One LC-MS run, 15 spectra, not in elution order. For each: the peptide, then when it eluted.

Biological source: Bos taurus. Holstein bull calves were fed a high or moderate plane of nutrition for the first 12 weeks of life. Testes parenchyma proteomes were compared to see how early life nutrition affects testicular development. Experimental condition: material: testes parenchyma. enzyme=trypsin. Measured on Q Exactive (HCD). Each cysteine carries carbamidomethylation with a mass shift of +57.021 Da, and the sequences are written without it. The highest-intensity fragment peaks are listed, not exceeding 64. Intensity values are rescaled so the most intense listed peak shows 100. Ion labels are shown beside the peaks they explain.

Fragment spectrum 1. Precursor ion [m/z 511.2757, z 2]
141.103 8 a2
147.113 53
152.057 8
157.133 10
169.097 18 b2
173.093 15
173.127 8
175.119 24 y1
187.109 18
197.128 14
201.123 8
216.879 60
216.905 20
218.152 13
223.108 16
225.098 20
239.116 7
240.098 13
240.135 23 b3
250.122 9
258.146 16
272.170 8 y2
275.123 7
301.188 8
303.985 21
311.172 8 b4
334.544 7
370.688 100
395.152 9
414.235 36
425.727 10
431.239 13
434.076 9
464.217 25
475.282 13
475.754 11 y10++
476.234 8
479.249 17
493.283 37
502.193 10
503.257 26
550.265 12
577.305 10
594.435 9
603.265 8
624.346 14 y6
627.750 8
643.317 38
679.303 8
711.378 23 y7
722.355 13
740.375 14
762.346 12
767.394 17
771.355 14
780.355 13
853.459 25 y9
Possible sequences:
1. APAASGPTPPR (0.99)
Recorded at 21.3 min

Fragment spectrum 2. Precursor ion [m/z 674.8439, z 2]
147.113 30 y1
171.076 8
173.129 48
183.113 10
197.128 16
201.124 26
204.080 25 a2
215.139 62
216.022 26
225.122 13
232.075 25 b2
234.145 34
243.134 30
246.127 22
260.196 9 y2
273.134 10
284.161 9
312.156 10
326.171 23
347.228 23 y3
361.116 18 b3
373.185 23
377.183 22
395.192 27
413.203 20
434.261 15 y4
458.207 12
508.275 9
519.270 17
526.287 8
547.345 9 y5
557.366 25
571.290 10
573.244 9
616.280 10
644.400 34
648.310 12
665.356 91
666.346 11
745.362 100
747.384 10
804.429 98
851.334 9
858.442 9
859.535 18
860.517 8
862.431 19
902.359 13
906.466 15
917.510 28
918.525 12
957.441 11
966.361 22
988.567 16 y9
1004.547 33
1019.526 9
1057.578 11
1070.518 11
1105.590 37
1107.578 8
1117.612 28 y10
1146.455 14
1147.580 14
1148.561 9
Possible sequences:
1. CAEEAQLISSLK (0.99)
Probably mixed in: DRGPM[Oxidation]YDDPTLPEGWTR [z=3] - 519.27 = y4, 573.24 = b5, 648.31 = y5, 745.36 = y6, 851.33 = b7, 858.44 = y7, 966.36 = b8
Recorded at 63.8 min

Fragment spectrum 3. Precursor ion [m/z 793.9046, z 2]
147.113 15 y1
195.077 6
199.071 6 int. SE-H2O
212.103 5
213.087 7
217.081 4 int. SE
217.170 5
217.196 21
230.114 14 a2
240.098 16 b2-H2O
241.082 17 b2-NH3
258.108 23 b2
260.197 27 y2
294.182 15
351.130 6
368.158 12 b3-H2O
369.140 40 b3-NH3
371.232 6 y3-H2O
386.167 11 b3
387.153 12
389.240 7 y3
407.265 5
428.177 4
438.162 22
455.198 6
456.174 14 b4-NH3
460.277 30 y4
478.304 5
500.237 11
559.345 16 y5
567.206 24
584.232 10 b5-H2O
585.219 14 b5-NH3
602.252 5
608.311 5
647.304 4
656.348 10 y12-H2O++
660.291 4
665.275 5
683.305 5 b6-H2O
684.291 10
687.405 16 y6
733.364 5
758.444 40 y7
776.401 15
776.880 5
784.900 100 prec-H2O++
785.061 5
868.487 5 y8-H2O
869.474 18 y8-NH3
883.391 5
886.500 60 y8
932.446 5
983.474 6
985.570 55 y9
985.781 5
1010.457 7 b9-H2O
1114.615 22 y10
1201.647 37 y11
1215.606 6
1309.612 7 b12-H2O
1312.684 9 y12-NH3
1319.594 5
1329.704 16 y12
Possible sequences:
1. QEQSEVQAQVAELK (0.99)
Recorded at 47.7 min

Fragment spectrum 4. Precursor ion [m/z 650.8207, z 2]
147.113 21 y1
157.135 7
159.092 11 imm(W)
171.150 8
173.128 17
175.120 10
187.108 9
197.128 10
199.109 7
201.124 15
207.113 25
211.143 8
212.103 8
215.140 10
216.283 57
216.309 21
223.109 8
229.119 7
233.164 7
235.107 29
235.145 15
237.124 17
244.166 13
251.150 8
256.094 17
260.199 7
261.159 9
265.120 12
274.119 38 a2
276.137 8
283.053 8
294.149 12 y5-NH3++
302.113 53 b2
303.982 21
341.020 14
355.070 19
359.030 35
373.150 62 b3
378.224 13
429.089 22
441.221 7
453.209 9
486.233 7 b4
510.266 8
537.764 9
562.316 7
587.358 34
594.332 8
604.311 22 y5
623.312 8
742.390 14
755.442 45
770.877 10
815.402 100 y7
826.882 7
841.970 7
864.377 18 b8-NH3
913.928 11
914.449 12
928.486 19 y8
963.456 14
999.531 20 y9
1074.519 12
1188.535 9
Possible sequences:
1. DWALPNPSWSK (0.99)
Recorded at 80.6 min

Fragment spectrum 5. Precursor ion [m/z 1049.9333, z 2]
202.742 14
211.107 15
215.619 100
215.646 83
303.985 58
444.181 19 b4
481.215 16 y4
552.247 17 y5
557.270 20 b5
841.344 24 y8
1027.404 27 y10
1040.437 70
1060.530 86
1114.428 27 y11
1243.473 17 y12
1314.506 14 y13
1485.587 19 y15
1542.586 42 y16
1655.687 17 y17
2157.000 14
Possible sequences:
1. NSNQLGGNAESGESSDACSSK (0.99)
Recorded at 19.8 min

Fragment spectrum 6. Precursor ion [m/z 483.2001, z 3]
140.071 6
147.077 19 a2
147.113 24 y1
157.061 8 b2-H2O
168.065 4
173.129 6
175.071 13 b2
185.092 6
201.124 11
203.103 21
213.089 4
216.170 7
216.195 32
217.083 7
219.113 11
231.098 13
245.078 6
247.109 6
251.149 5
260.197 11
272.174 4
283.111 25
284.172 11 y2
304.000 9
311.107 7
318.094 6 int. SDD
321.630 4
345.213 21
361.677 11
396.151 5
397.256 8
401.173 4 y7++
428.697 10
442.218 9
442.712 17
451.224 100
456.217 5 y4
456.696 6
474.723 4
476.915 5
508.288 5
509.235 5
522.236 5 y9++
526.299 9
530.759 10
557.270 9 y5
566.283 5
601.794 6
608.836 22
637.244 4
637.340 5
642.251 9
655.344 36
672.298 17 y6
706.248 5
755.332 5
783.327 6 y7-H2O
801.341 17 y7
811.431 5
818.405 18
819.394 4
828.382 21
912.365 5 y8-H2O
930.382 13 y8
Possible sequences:
1. SSDDLEEDTGDHK (0.99)
Probably mixed in: M[Oxidation]YEEHLK [z=2] - 260.20 = y2, 311.11 = b2, 397.26 = y3, 526.30 = y4, 655.34 = y5, 706.25 = b5, 818.41 = y6
Recorded at 19.0 min

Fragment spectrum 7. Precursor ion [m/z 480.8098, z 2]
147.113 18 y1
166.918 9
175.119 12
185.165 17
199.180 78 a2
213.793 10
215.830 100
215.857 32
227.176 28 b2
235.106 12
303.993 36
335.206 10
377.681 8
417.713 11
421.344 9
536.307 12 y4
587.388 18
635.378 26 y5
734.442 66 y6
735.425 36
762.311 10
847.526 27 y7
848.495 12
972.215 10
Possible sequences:
1. ILVVEFIK (0.99)
Recorded at 89.6 min

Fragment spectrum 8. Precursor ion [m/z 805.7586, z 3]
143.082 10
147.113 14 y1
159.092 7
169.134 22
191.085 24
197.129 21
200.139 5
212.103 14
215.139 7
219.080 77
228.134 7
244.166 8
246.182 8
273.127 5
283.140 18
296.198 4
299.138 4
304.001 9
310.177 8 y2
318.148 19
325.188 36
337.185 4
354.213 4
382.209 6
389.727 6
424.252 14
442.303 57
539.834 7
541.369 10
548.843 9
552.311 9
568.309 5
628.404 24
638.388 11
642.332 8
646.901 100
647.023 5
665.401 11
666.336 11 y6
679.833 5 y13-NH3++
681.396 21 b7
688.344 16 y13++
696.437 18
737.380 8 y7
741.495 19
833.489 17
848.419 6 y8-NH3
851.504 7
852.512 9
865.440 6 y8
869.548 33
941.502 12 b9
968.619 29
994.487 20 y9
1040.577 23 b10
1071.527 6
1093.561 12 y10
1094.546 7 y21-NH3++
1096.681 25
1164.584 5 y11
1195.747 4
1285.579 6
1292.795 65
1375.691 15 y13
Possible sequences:
1. LPQGSVVPYVPNAVEQAGEAVYK (0.99)
Probably mixed in: SMVPVQVQLSVPVVK [z=2] - 219.08 = b2, 246.18 = y2, 318.15 = b3, 442.30 = y4, 541.37 = y5, 628.40 = y6, 642.33 = b6, 869.55 = y8, 968.62 = y9, 1195.75 = y11, 1292.80 = y12
Recorded at 91.3 min

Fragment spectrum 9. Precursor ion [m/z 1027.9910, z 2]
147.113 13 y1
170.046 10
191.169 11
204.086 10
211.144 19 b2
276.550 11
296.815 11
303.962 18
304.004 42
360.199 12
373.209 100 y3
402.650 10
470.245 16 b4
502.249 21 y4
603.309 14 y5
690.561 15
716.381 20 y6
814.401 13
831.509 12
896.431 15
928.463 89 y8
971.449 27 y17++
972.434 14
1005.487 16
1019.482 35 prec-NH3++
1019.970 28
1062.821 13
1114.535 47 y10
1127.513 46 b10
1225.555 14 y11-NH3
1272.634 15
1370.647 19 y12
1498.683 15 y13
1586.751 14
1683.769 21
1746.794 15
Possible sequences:
1. LPVCSQQQGEPDLTEPEK (0.99)
Recorded at 48.1 min

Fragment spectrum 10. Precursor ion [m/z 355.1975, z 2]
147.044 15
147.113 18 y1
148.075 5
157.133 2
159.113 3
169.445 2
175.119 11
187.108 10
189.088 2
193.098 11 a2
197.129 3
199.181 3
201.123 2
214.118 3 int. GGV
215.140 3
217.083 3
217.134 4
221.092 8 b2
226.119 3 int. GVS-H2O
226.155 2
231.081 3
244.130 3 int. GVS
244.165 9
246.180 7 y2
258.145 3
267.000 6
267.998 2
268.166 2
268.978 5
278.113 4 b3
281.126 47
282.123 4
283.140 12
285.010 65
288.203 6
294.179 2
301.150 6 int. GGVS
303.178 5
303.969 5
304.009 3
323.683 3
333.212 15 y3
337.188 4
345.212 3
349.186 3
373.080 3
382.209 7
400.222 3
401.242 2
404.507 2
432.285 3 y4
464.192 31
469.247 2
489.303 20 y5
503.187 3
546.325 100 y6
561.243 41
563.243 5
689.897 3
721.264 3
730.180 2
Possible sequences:
1. YGGVSVK (0.99)
Recorded at 23.3 min

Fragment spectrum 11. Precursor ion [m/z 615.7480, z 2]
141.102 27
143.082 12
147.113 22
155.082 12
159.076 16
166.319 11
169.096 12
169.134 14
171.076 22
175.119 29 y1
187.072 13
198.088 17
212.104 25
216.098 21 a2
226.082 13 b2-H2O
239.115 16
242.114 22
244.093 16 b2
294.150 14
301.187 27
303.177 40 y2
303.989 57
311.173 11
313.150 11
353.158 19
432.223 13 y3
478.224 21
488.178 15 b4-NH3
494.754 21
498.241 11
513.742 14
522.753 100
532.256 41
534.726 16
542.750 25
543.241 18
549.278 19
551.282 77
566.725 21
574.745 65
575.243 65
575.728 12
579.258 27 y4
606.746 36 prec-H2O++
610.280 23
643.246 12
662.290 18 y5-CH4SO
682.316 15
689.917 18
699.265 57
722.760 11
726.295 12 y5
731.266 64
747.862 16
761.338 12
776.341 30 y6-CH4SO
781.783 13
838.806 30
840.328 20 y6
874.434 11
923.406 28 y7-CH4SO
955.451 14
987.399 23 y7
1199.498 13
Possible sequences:
1. QDFNM[Oxidation]M[Oxidation]EQR (0.99)
Recorded at 18.7 min

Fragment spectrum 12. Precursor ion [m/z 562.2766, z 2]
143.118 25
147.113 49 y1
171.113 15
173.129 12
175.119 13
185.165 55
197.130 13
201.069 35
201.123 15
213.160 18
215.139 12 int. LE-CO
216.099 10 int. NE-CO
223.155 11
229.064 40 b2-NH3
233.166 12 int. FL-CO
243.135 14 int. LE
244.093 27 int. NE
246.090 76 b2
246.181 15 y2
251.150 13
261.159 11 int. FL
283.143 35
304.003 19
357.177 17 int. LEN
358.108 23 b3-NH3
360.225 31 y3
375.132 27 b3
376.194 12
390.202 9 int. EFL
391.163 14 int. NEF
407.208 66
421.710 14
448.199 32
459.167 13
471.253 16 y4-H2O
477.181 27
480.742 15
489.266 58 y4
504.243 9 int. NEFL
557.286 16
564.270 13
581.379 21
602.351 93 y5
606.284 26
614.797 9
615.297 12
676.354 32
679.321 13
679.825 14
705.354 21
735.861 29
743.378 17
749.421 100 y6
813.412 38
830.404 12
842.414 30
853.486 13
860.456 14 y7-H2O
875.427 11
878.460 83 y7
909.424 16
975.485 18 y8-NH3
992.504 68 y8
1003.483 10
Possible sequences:
1. MNEFLENVK (0.99)
Recorded at 57.1 min

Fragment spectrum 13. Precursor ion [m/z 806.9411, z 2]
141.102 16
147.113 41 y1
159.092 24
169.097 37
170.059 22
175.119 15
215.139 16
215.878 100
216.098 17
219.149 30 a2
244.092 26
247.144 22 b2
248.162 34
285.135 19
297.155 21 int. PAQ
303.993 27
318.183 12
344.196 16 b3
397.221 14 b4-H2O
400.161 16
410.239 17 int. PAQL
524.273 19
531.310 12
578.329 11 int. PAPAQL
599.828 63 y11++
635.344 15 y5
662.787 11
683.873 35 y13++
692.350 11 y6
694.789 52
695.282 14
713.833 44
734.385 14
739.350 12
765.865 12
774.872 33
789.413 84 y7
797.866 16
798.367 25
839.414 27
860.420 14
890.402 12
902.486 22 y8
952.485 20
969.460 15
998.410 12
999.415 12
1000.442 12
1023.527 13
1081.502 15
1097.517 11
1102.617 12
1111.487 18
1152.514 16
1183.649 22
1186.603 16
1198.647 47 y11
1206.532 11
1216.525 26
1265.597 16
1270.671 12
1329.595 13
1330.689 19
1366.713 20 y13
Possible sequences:
1. VFPAPAQLPGPVYEK (0.99)
Recorded at 76.8 min

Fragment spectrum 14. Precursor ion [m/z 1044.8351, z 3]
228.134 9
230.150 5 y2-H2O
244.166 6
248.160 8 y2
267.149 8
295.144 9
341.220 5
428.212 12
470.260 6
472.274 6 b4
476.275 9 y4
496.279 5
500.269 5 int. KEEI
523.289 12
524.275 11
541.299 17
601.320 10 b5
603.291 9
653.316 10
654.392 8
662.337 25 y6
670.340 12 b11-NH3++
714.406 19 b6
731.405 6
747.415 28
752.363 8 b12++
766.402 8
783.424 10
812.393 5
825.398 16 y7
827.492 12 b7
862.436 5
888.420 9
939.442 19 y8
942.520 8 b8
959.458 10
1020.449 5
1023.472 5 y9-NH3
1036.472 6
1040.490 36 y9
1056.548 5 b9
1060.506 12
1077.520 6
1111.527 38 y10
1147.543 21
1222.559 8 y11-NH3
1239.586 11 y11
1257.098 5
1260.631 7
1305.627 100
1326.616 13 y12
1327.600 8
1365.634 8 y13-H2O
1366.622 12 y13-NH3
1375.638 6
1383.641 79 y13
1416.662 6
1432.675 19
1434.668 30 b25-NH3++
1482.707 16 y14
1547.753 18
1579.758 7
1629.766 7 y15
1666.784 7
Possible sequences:
1. LTKEEILDNWNM[Oxidation]FVGSQATNYGEDLTK (0.99)
Recorded at 96.4 min

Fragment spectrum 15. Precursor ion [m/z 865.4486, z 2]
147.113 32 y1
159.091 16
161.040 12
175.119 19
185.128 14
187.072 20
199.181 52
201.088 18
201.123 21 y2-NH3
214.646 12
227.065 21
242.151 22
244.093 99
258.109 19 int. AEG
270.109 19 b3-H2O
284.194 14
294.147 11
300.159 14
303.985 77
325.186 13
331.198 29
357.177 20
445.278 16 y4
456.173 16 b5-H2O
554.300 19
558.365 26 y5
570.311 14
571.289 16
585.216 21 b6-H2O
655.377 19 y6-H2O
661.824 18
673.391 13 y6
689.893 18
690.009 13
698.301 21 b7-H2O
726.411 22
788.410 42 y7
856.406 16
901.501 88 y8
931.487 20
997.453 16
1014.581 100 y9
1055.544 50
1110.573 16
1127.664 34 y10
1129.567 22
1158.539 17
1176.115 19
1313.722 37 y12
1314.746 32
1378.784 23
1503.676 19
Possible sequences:
1. ESAEGEIIIDDINIAK (0.99)
Probably mixed in: DQLQTFSEEHPVLLTEAPLNPSK [z=3] - 244.09 = b2, 331.20 = y3, 357.18 = b3, 726.41 = y7, 1378.78 = y13
Recorded at 86.0 min